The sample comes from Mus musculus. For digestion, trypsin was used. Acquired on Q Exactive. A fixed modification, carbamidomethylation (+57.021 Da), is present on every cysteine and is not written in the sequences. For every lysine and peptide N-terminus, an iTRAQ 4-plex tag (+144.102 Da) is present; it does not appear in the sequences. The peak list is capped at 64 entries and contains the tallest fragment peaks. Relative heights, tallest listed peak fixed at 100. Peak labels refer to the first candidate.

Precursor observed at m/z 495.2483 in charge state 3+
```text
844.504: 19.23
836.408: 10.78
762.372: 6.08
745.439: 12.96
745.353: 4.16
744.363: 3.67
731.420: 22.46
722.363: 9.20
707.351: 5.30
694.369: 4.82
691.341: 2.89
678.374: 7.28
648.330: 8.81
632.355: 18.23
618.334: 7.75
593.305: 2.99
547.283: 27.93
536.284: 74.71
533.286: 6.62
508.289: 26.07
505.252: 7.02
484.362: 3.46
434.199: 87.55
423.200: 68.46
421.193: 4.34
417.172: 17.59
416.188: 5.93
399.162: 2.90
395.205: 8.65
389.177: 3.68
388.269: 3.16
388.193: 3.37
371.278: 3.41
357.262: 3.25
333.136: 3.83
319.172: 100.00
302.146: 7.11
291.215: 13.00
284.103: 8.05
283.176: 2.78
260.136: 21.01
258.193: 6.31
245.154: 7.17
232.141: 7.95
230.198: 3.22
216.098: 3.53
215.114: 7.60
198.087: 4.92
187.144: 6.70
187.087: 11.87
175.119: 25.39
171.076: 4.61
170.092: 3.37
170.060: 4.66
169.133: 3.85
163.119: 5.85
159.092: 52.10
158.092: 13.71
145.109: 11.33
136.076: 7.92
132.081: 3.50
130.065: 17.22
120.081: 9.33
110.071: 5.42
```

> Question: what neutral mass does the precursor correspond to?
1482.723 Da, where the mass equals 3 times (m/z − 1.00728).

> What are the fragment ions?
  136.076 imm(Y)
  145.109 whole tag
  158.092 y1-NH3+
  159.092 imm(W)
  175.119 y1+
  198.087 int NT-H2O
  215.114 y2-NH3+
  216.098 int NT
  232.141 y2+
  260.136 b1+
  302.146 y3-NH3+
  319.172 y3+
  395.205 a2+
  416.188 y4-H2O+
  417.172 y4-NH3+
  423.200 b2+
  434.199 y4+
  508.289 a3+
  536.284 b3+
  547.283 y5+
  648.330 y6+
  694.369 a4+
  722.363 b4+
  744.363 y7-H2O+
  745.353 y7-NH3+
  762.372 y7+
  836.408 b5+

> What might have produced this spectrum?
{"DYIWNTLN[Deamidated]SGR": "99%"}

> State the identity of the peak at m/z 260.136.
The peak at m/z 260.136 is b1+: the first residue (D), charge 1+.

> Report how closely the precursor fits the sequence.
m/z calculated: 495.2481. Resulting error: +0.4 ppm.

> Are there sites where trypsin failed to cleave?
It has none.